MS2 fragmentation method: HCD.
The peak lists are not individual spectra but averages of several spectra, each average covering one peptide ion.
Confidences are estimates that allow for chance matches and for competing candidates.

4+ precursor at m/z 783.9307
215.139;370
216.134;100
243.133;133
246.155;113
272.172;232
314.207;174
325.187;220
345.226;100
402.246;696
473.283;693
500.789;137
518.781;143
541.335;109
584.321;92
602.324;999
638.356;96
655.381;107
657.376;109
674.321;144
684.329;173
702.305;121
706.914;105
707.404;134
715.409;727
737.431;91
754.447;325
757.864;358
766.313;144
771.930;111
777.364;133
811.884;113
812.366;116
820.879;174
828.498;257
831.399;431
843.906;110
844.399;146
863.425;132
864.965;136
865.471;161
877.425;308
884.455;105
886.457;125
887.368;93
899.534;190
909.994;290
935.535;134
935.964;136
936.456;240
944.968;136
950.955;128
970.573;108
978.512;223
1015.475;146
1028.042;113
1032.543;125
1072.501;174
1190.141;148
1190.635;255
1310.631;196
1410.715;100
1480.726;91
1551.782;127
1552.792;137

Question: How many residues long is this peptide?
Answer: A total of 32 residues.

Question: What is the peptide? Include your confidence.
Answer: TLVAGVNVPVQVGGGVRSEEDVAALLEAGVAR
Reliability: 99%

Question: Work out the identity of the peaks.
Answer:
ion	m/z
b2	215.139
int LE	243.133
y2	246.155
b3	314.207
int PVQ	325.187
y3	345.226
y4	402.246
y5	473.283
b6	541.335
y6-H2O	584.321
y6	602.324
b7-NH3	638.356
b7	655.381
y7	715.409
b8-NH3	737.431
b8	754.447
y8	828.498
y17-NH3++	884.455
y9	899.534
y10	970.573
y20++	978.512
y21++	1028.042
b21++	1032.543
y24++	1190.141
y24++ isotope	1190.635

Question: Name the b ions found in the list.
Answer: b2, b3, b6, b7, b8 and b21.

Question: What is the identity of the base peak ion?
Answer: The peak at m/z 602.324 comes from y6, that is, the last 6 residues (EAGVAR), charge 1+.